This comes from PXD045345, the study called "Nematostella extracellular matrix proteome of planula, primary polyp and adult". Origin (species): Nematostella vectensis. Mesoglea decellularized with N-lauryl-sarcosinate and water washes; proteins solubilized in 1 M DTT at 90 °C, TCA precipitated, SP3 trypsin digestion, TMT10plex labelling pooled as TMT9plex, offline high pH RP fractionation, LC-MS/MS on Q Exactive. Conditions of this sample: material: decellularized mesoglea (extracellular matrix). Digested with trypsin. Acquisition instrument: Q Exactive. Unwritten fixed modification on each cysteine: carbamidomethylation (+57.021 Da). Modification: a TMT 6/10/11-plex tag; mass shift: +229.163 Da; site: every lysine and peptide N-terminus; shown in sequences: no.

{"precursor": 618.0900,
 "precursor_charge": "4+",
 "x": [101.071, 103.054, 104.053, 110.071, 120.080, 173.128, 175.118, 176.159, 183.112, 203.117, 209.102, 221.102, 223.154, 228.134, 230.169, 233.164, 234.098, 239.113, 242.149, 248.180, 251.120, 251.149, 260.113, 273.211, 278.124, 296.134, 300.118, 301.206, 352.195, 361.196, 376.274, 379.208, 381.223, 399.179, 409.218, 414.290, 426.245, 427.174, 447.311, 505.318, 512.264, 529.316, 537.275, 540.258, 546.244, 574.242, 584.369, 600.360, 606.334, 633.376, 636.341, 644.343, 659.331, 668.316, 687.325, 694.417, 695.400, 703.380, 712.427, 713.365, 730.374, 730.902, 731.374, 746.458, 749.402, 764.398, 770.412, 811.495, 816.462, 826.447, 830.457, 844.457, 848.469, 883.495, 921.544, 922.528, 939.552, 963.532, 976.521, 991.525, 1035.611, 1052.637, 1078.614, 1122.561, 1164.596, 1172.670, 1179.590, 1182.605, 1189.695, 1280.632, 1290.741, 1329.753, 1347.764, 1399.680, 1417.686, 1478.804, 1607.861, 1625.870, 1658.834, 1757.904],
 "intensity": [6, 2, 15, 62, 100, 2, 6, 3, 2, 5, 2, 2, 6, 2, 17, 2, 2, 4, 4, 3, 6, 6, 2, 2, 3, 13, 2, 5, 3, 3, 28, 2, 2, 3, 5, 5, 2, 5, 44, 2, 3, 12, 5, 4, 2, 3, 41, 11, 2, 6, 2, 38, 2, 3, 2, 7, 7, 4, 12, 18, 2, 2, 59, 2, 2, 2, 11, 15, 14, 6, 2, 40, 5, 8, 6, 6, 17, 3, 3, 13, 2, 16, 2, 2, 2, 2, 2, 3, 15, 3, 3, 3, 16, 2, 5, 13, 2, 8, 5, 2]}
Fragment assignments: {"y1 +K": 376.274, "y2 +A": 447.311, "y3 +H": 584.369, "y4 +Q": 712.427, "y5 +V": 811.495, "y6 +Q": 939.552, "y7 +I": 1052.637, "y8 +H": 1189.695, "y9 +T": 1290.741, "y10 +G": 1347.764, "y11 +M": 1478.804, "y12 +F": 1625.870, "b1 +A": 301.206, "b2 +L": 414.290, "b3 +D": 529.316, "b4 +D": 644.343, "b5 +S": 731.374, "b6 +L": 844.457, "b7 +F": 991.525, "b8 +M": 1122.561, "b9 +G": 1179.590, "b10 +T": 1280.632, "b11 +H": 1417.686, "b13 +IQ": 1658.834, "b14 +V": 1757.904, "y4-H2O": 694.417, "y4-NH3": 695.400, "y6-NH3": 922.528, "y7-NH3": 1035.611, "y8-NH3": 1172.670, "y10-H2O": 1329.753, "y11-H2O²⁺": 730.902, "y12-H2O": 1607.861, "b5-H2O": 713.365, "b6-H2O": 826.447, "b11-H2O": 1399.680, "a1": 273.211, "a5": 703.380, "a6": 816.462, "a7": 963.532, "internal HA": 209.102, "internal TH-H2O": 221.102, "internal HI-CO": 223.154, "internal QV": 228.134, "internal TH": 239.113, "internal IQ": 242.149, "internal HI": 251.149, "internal GTH-H2O": 278.124, "internal GTH": 296.134, "internal THI": 352.195, "internal HIQ": 379.208, "internal GTHI": 409.218, "internal MGTH": 427.174, "immonium Q": 101.071, "immonium M": 104.053, "immonium H": 110.071, "immonium F": 120.080, "whole tag": 230.169}
Rank 1: ALDDSLFMGTHIQVQHAK
Est. probability: 99%
Modified residues: only the fixed ones | Molecular formula: C104[13C]8H179N27[15N]2O31S | Theoretical neutral mass: 2468.3252 Da | Precursor mass error: +2.3 ppm | Bond coverage: 17 of 17 | Order taken from the database: none